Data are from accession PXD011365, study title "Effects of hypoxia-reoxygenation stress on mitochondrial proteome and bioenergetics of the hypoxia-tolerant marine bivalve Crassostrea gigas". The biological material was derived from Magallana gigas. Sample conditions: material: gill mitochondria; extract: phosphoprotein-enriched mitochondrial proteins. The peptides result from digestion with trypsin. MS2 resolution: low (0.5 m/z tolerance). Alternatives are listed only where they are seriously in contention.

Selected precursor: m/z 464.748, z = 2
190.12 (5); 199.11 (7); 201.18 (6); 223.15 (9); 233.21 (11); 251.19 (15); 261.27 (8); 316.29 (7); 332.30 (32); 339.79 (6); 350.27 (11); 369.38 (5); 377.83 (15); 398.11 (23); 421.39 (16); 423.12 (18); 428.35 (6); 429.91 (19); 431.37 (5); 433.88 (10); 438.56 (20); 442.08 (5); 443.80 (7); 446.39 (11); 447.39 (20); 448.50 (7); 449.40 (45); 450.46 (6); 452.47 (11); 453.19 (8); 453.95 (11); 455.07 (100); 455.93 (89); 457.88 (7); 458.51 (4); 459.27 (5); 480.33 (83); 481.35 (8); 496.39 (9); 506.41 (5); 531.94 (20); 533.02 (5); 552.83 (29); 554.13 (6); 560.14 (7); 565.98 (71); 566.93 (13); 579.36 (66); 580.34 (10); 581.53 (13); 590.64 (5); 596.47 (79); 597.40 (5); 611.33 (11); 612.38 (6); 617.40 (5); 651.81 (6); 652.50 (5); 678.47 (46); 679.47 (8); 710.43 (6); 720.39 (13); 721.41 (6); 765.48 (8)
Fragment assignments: 480.33 y4+ | 579.36 y5+ +V | 678.47 y6+ +V | 339.79 y6++ | 765.48 y7+ +S | 251.19 b2+ +YS | 350.27 b3+ +V | 449.40 b4+ +V | 506.41 b5+ +G | 233.21 b2-H2O+ | 332.30 b3-H2O+ | 431.37 b4-H2O+ | 223.15 a2+ | 450.46 b4+ 13C | 481.35 y4+ 13C | 580.34 y5+ 13C | 679.47 y6+ 13C
Top candidate: YSVVGFTR
Posterior probability: 99%
Elemental formula: C43H65N11O12; Monoisotopic mass: 927.4814 Da; Intensity explained: 33%